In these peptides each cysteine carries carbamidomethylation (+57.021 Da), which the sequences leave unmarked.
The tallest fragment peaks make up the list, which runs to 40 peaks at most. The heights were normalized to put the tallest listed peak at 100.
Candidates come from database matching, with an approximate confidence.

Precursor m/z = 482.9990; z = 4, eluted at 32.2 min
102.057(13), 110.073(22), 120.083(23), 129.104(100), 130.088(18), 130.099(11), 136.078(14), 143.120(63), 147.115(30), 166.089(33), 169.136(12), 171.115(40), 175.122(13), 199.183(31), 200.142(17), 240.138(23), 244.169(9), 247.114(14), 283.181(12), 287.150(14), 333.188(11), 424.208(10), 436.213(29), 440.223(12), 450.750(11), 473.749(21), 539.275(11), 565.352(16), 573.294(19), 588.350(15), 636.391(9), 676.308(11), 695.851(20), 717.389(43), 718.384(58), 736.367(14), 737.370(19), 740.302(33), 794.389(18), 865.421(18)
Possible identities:
#1 (-17.03)-QKEAVAFNHYGKPEAEK (90%)
Mods: cyclisation to pyroglutamate on the N-terminus
Formula: C87H129N23O27
Precursor error: +12.5 ppm
Intensity explained: 37%
Bond coverage: 5 of 16
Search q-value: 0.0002
Measured neutral mass: 1927.967 Da
Order not fixed by the main ion series: Q1-K2, E3-A4, A6-K12, P13-E16
Assigned peaks:
129.10  y(1)-H2O
147.12  y(1)
240.14  b(2)
120.08  immonium F
110.07  immonium H
695.85  y(12)(2+)
573.29  y(5)
130.09  y(1)-NH3
287.15  y(5)(2+)
136.08  immonium Y
736.37  y(13)-H2O(2+)
102.06  immonium E
440.22  b(4)
283.18  int GKP

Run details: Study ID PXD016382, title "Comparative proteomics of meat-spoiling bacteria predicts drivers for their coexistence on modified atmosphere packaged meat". Sample details: material: bacterial cells; medium: meat simulation medium; time: exponential growth phase. Protease: trypsin. Spectra were recorded on Q Exactive HF-X using HCD fragmentation.